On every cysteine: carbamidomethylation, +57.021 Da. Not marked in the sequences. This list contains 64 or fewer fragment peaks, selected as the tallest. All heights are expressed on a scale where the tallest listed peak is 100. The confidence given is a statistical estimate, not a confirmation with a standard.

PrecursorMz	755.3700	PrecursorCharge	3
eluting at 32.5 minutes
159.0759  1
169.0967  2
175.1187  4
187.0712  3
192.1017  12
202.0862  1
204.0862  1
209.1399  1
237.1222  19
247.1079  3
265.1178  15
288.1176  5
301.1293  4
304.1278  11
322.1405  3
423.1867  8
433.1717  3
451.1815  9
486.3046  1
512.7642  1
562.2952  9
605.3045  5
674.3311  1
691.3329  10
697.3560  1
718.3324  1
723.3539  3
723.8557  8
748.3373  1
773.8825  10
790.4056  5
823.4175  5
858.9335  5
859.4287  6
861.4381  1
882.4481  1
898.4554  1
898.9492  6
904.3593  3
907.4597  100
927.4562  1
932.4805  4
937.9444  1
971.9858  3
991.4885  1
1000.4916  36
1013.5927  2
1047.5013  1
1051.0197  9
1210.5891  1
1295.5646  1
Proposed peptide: YTGEPAVTNRENAAVEGSSGVR 0.99
Precursor error: +2.3 ppm; Explained intensity: 85%; Cleavages seen: 14 of 21; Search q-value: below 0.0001; Protein: SHSP domain-containing protein (100120896, A0A7M7H0T4); Organism: Nasonia vitripennis; Precursor neutral mass: 2263.088 Da; Residues the ladder does not order: N9-N12, G17-V21
Fragment ions:
907.4597: y18++
1000.4916: y20++
237.1222: a2
265.1178: b2
304.1278: b3-H2O
691.3329: y7
773.8825: y15++
451.1815: b4
1051.0197: y21++
562.2952: y6
423.1867: a4
859.4287: y17++ 13C
898.9492: y18-NH3++
790.4056: y8
823.4175: y16++
858.9335: y17++
288.1176: TGE internal
175.1187: y1
932.4805: y10
322.1405: b3
187.0712: GE internal
247.1079: b2-H2O
723.3539: y14++
433.1717: b4-H2O
971.9858: y19++
169.0967: PA internal
861.4381: y9
898.4554: y18-H2O++
991.4885: y20-H2O++
718.3324: b7
159.0759: TG internal

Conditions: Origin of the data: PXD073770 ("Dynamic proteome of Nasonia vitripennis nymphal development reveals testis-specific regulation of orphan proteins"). Sample: Nasonia vitripennis. enzyme=trypsin. The measurements were made on Q Exactive HF.